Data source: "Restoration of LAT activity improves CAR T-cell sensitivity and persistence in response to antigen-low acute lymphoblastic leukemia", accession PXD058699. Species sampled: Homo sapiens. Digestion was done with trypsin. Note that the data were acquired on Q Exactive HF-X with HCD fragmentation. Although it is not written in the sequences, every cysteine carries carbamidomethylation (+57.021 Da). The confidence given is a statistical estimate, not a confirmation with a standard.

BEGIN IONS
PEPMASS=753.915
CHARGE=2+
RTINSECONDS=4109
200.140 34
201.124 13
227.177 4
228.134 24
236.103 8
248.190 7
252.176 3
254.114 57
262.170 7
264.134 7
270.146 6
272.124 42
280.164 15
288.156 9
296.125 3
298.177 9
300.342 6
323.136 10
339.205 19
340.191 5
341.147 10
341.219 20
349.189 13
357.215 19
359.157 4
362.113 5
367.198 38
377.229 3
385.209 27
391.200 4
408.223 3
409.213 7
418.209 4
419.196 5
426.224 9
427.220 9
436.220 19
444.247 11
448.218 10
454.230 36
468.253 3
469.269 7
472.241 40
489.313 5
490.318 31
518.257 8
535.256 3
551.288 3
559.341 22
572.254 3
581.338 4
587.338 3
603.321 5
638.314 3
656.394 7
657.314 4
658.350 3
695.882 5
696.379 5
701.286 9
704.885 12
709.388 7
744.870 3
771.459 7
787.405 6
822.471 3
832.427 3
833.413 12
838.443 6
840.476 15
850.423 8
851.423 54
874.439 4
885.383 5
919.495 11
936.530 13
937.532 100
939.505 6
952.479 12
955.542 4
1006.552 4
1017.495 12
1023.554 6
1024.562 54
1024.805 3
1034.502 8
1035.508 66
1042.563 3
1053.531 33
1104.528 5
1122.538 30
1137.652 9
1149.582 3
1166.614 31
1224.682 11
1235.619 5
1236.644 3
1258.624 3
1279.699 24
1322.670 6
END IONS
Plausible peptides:
1) NILLTNEQLESAR(+6) | 99%
Formula: C57[13C]6H109N19O23 | Calculated monoisotopic mass: 1505.8145 Da | Matched intensity: 22% | Bonds covered: 10 of 12 | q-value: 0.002 | Source protein: Sideroflexin-1 (SFXN1, Q9H9B4) | Location: 36-48 | Organism: Homo sapiens | Order not shown by the fragments: N1-I2, A12-R13
Fragment assignments:
a2: 200.140
b2: 228.134
y2: 252.176
y3: 339.205
b3: 341.219
y4: 468.253
y9-H2O++: 518.257
y5: 581.338
y6: 709.388
y7: 838.443
y8: 952.479
y9-H2O: 1035.508
y9: 1053.531
y10-NH3: 1149.582
y10: 1166.614
y11: 1279.699